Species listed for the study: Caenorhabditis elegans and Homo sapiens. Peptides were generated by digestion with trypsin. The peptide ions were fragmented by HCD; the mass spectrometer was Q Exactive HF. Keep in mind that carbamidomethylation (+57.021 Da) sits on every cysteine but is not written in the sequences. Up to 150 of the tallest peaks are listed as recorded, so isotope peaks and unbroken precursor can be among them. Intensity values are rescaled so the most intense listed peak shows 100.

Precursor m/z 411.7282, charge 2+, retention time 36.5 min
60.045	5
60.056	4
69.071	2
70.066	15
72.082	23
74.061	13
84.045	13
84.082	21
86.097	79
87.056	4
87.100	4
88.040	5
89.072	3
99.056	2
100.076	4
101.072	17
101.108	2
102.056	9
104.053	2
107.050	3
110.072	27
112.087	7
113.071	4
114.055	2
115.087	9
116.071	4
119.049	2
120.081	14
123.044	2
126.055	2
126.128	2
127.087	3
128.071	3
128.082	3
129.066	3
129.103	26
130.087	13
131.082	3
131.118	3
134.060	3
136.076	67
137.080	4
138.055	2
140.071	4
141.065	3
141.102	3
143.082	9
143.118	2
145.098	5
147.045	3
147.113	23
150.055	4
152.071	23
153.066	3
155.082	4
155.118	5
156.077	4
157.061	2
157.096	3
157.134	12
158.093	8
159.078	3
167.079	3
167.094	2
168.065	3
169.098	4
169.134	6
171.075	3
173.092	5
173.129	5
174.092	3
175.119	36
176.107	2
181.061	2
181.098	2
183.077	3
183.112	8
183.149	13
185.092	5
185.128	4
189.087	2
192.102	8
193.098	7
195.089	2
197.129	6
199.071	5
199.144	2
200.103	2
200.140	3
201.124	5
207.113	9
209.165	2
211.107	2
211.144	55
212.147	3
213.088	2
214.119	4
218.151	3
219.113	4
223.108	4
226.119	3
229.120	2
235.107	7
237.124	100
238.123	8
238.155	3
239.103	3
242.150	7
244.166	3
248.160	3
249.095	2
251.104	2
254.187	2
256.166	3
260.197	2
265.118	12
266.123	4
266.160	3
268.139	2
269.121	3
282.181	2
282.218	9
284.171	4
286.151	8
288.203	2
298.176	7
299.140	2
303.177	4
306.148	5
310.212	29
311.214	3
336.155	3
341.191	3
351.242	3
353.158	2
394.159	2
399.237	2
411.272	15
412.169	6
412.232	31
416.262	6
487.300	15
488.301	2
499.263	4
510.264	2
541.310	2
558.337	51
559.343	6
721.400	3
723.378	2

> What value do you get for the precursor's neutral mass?
It comes to 821.442 Da, via (m/z − 1.00728) × 2.

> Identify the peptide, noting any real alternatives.
TYAALQR (confidence 0.99)

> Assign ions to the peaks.
* 74.061 = a1
* 84.045 = imm. Q-NH3
* 86.097 = imm. L/I
* 87.100 = imm. L/I M+1
* 101.072 = imm. Q
* 112.087 = imm. R-NH3
* 136.076 = imm. Y
* 137.080 = imm. Y M+1
* 158.093 = y1-NH3
* 175.119 = y1
* 237.124 = a2
* 256.166 = AAL internal
* 265.118 = b2
* 266.123 = b2 M+1
* 286.151 = y2-NH3
* 303.177 = y2
* 306.148 = YAA internal
* 336.155 = b3
* 399.237 = y3-NH3
* 416.262 = y3
* 487.300 = y4
* 488.301 = y4 M+1
* 541.310 = y5-NH3
* 558.337 = y5
* 559.343 = y5 M+1
* 721.400 = y6

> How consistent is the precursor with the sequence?
The calculated m/z equals 411.7271; accordingly, the error equals +2.8 ppm.

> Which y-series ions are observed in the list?
y1, y2, y3, y4, y5 and y6.